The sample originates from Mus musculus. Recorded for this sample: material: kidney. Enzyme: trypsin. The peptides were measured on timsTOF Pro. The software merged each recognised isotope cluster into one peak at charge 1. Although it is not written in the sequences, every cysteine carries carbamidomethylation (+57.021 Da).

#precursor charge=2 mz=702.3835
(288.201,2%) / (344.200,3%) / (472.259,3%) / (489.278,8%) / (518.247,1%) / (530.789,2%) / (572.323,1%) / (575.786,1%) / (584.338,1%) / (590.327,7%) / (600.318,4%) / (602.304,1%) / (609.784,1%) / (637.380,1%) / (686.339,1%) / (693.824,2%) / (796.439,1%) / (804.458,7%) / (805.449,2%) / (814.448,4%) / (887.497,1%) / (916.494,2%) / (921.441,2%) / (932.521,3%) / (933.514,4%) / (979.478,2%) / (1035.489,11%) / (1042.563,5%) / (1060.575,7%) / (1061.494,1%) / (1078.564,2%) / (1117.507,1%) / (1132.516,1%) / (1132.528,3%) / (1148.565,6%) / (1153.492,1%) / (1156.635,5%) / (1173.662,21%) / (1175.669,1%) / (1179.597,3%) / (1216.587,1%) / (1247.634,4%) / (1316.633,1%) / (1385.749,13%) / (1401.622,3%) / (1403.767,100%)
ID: MVLQQK[+86.0368]TSNLR (prob. 90%)
Elemental formula: C59H106N18O19S | Calculated mass: 1402.7602 Da | Precursor mass error: -5.5 ppm | Intensity explained: 71% | Backbone bonds with an ion: 7 of 10 | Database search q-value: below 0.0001 | Protein: Acyl-coenzyme A synthetase ACSM1, mitochondrial (Acsm1, Q91VA0) | Species: Mus musculus | Order not shown by the fragments: M1-V2, S8-N9, L10-R11
Labelled peaks: 288.201 -> y2, 344.200 -> b3, 472.259 -> b4, 489.278 -> y4, 530.789 -> y8²⁺, 572.323 -> a5, 584.338 -> internal-LQQK[+86.0368], 590.327 -> y5, 600.318 -> b5, 796.439 -> b6-H2O, 804.458 -> y6, 814.448 -> b6, 932.521 -> y7, 1042.563 -> y8-H2O, 1060.575 -> y8, 1156.635 -> y9-NH3, 1173.662 -> y9, 1403.767 -> prec